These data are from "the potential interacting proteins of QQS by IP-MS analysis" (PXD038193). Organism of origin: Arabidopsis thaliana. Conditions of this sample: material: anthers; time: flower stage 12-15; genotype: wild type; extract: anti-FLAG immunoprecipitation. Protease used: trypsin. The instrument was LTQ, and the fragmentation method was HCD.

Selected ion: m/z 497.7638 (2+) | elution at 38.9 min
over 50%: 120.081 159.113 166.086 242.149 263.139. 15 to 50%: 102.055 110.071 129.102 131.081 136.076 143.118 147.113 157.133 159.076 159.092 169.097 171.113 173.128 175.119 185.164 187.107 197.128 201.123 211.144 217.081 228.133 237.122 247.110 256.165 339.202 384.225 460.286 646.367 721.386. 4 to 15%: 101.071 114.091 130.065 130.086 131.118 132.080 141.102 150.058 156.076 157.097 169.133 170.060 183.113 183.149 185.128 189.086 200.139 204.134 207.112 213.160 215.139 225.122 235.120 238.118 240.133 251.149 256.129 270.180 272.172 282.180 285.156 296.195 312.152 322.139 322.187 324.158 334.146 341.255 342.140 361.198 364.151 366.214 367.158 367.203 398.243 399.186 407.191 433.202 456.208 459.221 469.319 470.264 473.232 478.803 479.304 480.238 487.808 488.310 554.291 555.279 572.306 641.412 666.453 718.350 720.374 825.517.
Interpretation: VSNSALVSAF [99%]
Elemental formula: C44H71N11O15
Theoretical neutral mass: 993.5131 Da
Bond coverage: 6 of 9
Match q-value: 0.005
Peptide ends: one end was not made by the enzyme
Assigned peaks: 120.081 -> immonium F; 159.113 -> a(2); 166.086 -> y(1); 169.097 -> b(2)-18; 187.107 -> b(2); 237.122 -> y(2); 324.158 -> y(3); 459.221 -> b(5); 554.291 -> b(6)-18; 555.279 -> b(6)-17; 572.306 -> b(6)